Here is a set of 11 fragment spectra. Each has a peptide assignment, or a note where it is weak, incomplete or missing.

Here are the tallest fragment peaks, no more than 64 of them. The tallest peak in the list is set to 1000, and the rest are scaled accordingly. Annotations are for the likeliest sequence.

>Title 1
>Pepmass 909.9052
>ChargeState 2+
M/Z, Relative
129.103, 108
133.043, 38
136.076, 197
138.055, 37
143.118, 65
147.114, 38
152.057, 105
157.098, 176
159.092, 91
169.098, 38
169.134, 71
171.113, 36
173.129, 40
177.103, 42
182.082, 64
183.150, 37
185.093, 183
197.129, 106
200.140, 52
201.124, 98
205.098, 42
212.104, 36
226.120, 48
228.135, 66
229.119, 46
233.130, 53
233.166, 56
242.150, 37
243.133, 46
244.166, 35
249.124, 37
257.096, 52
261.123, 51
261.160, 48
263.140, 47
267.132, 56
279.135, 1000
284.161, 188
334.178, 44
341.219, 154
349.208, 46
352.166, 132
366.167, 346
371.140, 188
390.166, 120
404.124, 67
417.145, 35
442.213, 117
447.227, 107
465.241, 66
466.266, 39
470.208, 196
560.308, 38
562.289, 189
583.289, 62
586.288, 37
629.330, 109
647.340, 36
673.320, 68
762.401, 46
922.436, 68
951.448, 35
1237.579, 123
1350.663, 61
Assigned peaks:
y2: 279.135
y3: 366.167
imm(Y): 136.076
y5: 562.289
PVS internal: 284.161
b3: 352.166
PYE internal: 390.166
y4-H2O: 447.227
y6-H2O: 673.320
C[Carbamidomethyl]DQ internal: 404.124
y1: 182.082
y2-H2O: 261.123
b2: 205.098
a2: 177.103
imm(C(cam)): 133.043
PYEPV internal: 586.288
y8: 951.448
Best candidate: GFFIC[Carbamidomethyl]DQPYEPVSPY (high)
Molecular formula: C86H115N17O25S
Calculated mass: 1817.7971 Da
Matched intensity: 45%
Bonds covered: 7 of 14
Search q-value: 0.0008
Protein's organism: Mus musculus

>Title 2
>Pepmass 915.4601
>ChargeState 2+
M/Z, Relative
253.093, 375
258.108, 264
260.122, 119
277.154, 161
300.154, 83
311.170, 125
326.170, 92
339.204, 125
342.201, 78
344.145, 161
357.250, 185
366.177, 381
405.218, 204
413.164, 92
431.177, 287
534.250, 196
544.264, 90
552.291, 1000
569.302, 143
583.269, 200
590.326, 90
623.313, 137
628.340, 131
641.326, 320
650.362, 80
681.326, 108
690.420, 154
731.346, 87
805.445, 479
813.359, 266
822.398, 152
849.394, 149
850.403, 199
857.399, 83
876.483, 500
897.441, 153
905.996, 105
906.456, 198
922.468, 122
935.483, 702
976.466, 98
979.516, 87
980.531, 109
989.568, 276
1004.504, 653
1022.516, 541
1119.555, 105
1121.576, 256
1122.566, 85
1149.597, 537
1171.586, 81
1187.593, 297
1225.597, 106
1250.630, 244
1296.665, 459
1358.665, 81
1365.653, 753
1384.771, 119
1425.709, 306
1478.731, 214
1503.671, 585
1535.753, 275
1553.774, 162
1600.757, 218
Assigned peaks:
y10: 1149.597
y8: 876.483
y7: 805.445
y11: 1296.665
y12: 1425.709
y9: 989.568
y13-H2O: 1535.753
b3: 405.218
parent-H2O++: 906.456
y3: 357.250
y13: 1553.774
b2: 277.154
y6: 690.420
b5: 681.326
LAN[Deamidated] internal: 300.154
Best candidate: YIQEFC[Carbamidomethyl]LAN[Deamidated]GYLLPK (high)
Molecular formula: C86H128N18O24S
Calculated mass: 1828.9070 Da
Matched intensity: 27%
Bonds covered: 9 of 14
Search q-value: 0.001
Protein's organism: Mus musculus

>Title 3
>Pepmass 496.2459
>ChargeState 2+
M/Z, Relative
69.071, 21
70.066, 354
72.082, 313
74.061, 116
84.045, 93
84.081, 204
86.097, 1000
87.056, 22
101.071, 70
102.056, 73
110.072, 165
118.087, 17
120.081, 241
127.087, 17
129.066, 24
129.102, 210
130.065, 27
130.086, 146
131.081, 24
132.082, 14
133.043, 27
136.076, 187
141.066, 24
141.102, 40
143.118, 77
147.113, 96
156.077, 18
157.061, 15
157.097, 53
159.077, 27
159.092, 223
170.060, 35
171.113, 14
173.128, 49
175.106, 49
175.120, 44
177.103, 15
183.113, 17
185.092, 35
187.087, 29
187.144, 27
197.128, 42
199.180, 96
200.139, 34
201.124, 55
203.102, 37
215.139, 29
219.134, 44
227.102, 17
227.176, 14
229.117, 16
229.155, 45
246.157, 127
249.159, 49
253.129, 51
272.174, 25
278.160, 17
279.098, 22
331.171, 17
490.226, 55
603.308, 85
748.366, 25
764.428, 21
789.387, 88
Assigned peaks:
imm(L/I): 86.097
imm(W): 159.092
y2: 246.157
a1: 74.061
imm(E-H2O): 84.045
y6: 789.387
y5: 603.308
imm(E): 102.056
y4: 490.226
a2: 175.106
y1: 175.120
b2: 203.102
b2-H2O: 185.092
Best candidate: TTWLEDAR (medium)

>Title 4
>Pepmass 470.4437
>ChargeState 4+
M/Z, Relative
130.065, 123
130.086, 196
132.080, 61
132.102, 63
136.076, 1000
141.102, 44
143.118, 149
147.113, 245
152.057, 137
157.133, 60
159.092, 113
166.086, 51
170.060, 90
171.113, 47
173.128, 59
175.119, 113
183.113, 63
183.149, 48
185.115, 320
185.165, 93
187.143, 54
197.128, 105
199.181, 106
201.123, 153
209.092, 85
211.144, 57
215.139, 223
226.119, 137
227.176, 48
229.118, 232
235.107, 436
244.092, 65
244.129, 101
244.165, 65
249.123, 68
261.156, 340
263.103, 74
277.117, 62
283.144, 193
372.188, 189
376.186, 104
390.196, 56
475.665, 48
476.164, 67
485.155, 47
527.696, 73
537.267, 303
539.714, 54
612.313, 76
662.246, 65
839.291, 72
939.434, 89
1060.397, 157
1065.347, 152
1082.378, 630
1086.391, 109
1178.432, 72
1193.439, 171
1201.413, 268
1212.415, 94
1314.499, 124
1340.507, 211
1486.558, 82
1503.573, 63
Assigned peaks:
imm(Y): 136.076
b8: 1082.378
DF-CO internal: 235.107
y2: 261.156
y4: 537.267
y1: 147.113
b2: 229.118
y10: 1340.507
y1-NH3: 130.086
y3-H2O: 372.188
y9: 1193.439
y8-H2O: 1060.397
a2: 201.123
b8-NH3: 1065.347
b3: 376.186
y2-NH3: 244.129
y11-NH3: 1486.558
DF internal: 263.103
FE-CO internal: 249.123
EN internal: 244.092
y10-NH3++: 662.246
y11: 1503.573
FE internal: 277.117
y3: 390.196
y8++: 539.714
Best candidate: IDFYFDENPYFENK plus a calcium ion in place of two protons (+37.947 Da), site not determined (fairly high)

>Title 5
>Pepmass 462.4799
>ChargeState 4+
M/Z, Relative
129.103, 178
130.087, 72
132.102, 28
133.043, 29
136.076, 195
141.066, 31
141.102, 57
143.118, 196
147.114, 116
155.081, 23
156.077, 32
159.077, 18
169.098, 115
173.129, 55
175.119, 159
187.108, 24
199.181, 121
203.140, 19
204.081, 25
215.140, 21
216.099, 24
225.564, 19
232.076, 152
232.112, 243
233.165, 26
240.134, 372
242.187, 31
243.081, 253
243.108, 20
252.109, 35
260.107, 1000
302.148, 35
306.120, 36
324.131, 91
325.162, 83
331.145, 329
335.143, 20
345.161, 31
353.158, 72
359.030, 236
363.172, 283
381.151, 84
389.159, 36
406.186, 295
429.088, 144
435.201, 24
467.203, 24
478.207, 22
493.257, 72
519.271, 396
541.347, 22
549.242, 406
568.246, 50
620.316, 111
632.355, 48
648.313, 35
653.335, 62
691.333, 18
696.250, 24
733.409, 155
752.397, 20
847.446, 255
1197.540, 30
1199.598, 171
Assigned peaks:
b6: 549.242
y4: 519.271
y3: 406.186
y7: 847.446
y11: 1199.598
y1: 175.119
y6: 733.409
a7: 620.316
b3: 324.131
b4: 381.151
a4: 353.158
y5: 632.355
y3-NH3: 389.159
b3-H2O: 306.120
b7: 648.313
IC[Carbamidomethyl]A internal: 345.161
b13-H2O: 1197.540
imm(C(cam)): 133.043
SGA internal: 216.099
b5: 478.207
a2: 159.077
Best candidate: ADHGPAVSGAHNTIIC[Carbamidomethyl]AR (high)
Molecular formula: C76H123N27O25S
Calculated mass: 1845.8904 Da
Matched intensity: 34%
Bonds covered: 11 of 17
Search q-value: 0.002
Protein's organism: Mus musculus

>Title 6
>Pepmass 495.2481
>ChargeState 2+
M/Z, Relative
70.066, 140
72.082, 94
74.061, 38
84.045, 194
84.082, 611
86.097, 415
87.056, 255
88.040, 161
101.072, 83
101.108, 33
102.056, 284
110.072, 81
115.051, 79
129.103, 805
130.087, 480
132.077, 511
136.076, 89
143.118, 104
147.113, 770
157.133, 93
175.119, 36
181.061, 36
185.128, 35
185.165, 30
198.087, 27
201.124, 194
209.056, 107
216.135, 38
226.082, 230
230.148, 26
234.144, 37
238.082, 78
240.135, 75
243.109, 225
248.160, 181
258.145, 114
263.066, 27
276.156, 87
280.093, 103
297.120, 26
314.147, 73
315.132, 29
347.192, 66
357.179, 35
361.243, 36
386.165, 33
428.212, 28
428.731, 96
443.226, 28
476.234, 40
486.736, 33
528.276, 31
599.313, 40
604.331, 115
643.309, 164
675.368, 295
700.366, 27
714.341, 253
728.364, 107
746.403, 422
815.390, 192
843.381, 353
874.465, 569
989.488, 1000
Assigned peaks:
parent: 989.488
y1-H2O: 129.103
y1: 147.113
imm(K-NH3): 84.082
y1-NH3: 130.087
y7: 746.403
imm(L/I): 86.097
b8: 843.381
y6: 675.368
a1: 87.056
b2-H2O: 226.082
imm(Q-NH3): 84.045
a8: 815.390
y2: 248.160
imm(D): 88.040
y5: 604.331
imm(Q): 101.072
imm(T): 74.061
y3: 361.243
DQI internal: 357.179
b4: 386.165
parent-NH3++: 486.736
imm(K): 101.108
b3: 315.132
ADQI internal: 428.212
y2-H2O: 230.148
b3-H2O: 297.120
Best candidate: NQ[Deamidated]AADQITK (low); else N[Deamidated]QAADQITK (very low); else NQAADQITK picked at isotope +1 (very low)
Protein's organism: Mus musculus

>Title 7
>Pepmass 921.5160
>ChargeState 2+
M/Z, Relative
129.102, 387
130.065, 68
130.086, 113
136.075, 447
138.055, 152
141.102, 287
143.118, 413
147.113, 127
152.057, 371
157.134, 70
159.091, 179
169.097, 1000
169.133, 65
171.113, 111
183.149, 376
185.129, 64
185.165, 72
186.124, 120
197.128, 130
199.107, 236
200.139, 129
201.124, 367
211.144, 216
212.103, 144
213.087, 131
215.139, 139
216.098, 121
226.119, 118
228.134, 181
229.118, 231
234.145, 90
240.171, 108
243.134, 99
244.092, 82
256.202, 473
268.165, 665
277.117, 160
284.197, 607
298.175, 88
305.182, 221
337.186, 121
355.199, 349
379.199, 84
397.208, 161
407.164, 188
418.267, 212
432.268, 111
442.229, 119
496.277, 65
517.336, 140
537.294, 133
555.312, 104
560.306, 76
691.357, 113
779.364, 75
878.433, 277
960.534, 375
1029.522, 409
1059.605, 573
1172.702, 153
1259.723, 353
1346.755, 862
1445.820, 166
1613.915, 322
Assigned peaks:
y13: 1346.755
PAV internal: 268.165
VLA internal: 284.197
y10: 1059.605
y1-H2O: 129.102
y9: 960.534
a2: 201.124
y12: 1259.723
PAVS internal: 355.199
y16: 1613.915
b2: 229.118
y3: 305.182
y4: 418.267
y14: 1445.820
b4: 397.208
y11: 1172.702
y5: 517.336
y1: 147.113
PAVSS internal: 442.229
y1-NH3: 130.086
PAVSSI internal: 555.312
y2: 234.145
a3: 298.175
b4-H2O: 379.199
b5: 496.277
Best candidate: VEPAVSSIVNSIQ[Deamidated]VLASK (low); else VEPAVSSIVN[Deamidated]SIQVLASK (low)
Same sequence; the site is what is uncertain.
Protein's organism: Mus musculus

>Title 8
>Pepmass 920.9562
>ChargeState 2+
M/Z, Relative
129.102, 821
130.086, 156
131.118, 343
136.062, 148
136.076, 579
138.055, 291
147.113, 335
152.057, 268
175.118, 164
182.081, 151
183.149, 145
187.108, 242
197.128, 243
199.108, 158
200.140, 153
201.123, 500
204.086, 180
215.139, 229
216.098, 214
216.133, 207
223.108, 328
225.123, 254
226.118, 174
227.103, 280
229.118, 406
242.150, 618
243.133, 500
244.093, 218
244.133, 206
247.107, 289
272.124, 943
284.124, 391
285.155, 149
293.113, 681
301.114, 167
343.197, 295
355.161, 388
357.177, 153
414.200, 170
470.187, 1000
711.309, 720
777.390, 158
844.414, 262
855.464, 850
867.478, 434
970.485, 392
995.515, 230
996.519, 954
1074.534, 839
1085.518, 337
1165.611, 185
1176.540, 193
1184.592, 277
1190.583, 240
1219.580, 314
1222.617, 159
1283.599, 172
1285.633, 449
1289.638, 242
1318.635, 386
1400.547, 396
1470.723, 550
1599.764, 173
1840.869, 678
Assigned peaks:
y2-H2O: 293.113
b2: 242.150
imm(Y): 136.076
b12: 1318.635
b11: 1219.580
b2-NH3: 225.123
y14: 1599.764
b4: 414.200
y1: 182.081
Best candidate: LQGDQINTPHDVLVEY (medium)

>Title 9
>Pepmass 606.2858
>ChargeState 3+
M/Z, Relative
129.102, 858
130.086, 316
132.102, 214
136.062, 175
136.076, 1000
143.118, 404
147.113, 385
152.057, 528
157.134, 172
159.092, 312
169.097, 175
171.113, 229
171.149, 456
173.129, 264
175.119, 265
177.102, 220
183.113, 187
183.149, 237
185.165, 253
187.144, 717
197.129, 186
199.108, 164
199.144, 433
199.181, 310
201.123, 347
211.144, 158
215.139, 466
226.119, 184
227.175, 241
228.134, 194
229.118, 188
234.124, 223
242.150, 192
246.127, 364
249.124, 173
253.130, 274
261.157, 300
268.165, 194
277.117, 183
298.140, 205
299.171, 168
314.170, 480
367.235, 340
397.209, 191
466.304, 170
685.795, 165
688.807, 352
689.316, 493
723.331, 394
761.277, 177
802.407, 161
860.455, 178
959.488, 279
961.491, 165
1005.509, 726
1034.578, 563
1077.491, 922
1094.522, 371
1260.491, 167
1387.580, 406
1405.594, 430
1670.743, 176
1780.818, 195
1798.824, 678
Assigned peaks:
imm(Y): 136.076
b10-NH3: 1077.491
y1-H2O: 129.102
y12: 1405.594
y12-H2O: 1387.580
y6: 723.331
y1: 147.113
b10: 1094.522
y1-NH3: 130.086
y2: 261.157
b15: 1670.743
b3: 299.171
Best candidate: QGLLPLTFADPSDYNK and a calcium ion in place of two protons (+37.947 Da), position not fixed by the fragments (low)

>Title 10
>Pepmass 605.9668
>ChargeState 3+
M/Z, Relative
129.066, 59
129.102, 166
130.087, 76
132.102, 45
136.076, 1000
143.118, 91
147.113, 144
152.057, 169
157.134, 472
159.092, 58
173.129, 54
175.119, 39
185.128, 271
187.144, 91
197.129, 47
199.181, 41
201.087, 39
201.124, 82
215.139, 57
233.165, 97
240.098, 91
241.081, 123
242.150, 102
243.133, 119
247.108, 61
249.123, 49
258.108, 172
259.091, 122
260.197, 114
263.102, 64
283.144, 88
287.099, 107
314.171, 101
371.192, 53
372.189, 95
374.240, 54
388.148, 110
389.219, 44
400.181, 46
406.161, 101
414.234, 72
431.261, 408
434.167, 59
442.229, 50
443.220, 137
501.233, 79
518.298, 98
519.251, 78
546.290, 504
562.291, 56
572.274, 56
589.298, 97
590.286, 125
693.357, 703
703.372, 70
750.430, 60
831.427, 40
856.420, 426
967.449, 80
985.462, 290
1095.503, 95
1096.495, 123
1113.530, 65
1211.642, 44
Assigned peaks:
imm(Y): 136.076
y6: 693.357
y5: 546.290
a2: 157.134
y7: 856.420
y4: 431.261
y8: 985.462
b2: 185.128
QE internal: 258.108
y1-H2O: 129.102
y1: 147.113
b5: 590.286
EQ[Deamidated]-H2O internal: 241.081
y9-NH3: 1096.495
EQ[Deamidated] internal: 259.091
LE internal: 243.133
y2: 260.197
EQ[Deamidated]F-H2O internal: 388.148
DGN internal: 287.099
LQ internal: 242.150
EQ[Deamidated]F internal: 406.161
b3: 314.171
y9-H2O: 1095.503
QE-H2O internal: 240.098
y8-H2O: 967.449
y1-NH3: 130.087
y4-NH3: 414.234
b6: 703.372
y9: 1113.530
FD internal: 263.102
FDGN internal: 434.167
LE-CO internal: 215.139
a5: 562.291
b5-H2O: 572.274
y3: 374.240
LQE internal: 371.192
DGNL internal: 400.181
FLQ internal: 389.219
b7: 831.427
Best candidate: ALEQ[Deamidated]FLQEYFDGNLK (fairly high)
Molecular formula: C84H122N18O27
Calculated mass: 1814.8727 Da
Matched intensity: 79%
Bonds covered: 12 of 14
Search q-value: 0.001
Protein's organism: Mus musculus

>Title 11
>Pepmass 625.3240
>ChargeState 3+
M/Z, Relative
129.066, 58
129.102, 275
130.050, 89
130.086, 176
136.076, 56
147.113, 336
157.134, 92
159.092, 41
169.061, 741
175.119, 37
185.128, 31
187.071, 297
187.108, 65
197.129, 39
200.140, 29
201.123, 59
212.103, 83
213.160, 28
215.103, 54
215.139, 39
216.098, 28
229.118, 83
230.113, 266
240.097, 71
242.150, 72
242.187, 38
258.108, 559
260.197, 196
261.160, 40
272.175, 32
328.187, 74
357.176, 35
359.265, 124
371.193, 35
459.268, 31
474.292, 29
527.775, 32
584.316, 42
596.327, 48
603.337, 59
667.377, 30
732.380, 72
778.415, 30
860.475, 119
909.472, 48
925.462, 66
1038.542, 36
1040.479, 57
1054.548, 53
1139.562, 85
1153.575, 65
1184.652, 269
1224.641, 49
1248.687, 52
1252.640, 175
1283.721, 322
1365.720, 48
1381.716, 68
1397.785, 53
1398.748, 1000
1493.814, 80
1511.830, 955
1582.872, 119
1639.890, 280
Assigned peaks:
b3: 258.108
a3: 230.113
b11-H2O: 1252.640
b3-H2O: 240.097
b2: 129.066
b12-H2O: 1365.720
imm(W): 159.092
y1: 175.119
b4: 371.193
Best candidate: GAEILPRQFEEIWER picked at isotope +1 (low); else QLRDAASDTRDSVQALK (very low)
More than one sequence is compatible with the scan.

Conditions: The sample was sourced from Mus musculus. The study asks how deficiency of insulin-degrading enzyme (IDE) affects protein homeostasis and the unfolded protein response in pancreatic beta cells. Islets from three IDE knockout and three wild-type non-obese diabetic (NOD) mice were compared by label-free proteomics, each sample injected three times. The protease used was trypsin. The measurements were made on timsTOF. Where isotope peaks gave a fragment's charge, it was converted to its singly charged m/z.